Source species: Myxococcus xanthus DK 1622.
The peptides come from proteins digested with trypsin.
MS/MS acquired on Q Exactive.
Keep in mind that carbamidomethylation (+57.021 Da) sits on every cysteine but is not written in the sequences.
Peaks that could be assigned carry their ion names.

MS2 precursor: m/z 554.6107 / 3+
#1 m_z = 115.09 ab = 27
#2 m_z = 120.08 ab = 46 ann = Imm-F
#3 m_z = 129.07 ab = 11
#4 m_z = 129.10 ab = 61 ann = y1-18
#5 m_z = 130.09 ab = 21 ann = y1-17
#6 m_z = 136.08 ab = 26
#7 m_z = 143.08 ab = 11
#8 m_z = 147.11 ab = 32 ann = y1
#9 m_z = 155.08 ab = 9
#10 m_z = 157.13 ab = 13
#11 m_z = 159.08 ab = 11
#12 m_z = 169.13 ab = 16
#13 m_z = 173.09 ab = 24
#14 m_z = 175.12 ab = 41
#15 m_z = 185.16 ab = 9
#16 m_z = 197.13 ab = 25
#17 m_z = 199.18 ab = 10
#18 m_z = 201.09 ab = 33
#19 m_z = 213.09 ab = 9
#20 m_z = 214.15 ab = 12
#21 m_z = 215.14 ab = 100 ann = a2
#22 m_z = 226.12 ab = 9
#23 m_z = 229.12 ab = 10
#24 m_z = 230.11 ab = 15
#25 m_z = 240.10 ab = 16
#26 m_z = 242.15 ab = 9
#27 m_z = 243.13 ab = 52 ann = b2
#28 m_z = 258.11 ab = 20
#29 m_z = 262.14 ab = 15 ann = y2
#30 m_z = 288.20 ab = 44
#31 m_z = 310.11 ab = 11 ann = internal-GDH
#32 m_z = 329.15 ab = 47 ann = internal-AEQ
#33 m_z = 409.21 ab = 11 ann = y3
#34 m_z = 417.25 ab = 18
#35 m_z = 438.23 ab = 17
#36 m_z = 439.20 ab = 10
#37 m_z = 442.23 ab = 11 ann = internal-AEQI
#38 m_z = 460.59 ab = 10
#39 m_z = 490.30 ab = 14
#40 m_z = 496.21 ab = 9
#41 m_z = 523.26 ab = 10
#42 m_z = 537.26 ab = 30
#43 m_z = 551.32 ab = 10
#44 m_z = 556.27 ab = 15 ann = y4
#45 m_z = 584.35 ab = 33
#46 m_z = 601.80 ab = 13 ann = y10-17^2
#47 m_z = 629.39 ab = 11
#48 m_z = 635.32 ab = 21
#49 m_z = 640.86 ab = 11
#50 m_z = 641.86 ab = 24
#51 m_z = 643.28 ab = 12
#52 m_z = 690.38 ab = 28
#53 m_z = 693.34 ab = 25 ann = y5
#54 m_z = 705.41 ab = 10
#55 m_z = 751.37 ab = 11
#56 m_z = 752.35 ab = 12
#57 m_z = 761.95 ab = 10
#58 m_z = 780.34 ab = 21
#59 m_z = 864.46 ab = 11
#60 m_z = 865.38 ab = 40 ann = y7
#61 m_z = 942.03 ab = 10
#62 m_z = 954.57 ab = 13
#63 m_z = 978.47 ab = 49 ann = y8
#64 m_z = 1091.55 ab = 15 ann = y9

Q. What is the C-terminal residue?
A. Lysine, i.e. K.

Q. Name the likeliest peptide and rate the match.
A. LEAEQILGDHFFDK
Probability: 0.99

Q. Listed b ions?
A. b2.

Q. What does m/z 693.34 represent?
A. mz=693.34; ion=y5; description=the last 5 residues (HFFDK), charge 1+

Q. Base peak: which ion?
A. The m/z 215.14 peak is a2, meaning the first 2 residues (LE), charge 1+, minus CO.